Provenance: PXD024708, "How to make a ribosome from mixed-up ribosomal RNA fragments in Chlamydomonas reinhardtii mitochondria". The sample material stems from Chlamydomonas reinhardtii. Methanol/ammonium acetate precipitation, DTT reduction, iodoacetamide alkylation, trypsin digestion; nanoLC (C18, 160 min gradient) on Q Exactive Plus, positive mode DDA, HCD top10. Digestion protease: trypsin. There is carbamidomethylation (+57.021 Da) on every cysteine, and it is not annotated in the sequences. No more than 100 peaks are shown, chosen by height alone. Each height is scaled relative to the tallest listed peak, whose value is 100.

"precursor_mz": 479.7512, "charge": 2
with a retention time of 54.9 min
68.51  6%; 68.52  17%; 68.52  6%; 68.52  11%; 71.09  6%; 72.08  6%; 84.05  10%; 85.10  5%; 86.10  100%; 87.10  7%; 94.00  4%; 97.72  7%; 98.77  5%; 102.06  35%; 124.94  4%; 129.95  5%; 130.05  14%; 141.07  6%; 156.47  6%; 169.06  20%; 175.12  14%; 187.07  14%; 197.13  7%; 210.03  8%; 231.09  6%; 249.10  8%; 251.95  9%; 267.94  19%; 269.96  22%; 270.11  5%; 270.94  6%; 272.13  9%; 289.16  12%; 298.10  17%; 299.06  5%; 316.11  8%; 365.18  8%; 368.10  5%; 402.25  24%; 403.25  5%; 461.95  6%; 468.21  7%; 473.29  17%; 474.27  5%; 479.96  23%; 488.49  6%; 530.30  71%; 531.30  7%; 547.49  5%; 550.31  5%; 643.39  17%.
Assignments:
84.05 → imm E-18
86.10 → imm L/I
87.10 → imm L/I 13C
102.06 → a1
169.06 → b2-18
175.12 → y1
187.07 → b2
272.13 → y2-17
289.16 → y2
298.10 → b3-18
316.11 → b3
402.25 → y3
403.25 → y3 13C
468.21 → b5-18
473.29 → y4
530.30 → y5
531.30 → y5 13C
643.39 → y6
Top hit: EGELGALNR
ID confidence: 99%
Molecular formula: C39H67N13O15
Theoretical neutral mass: 957.4880 Da
Bond coverage: 7 of 8
Protein: Uncharacterized protein (CHLRE_06g254600v5, A0A2K3DM91)
Location: 880-888
Stretches of unproven order: E1-G2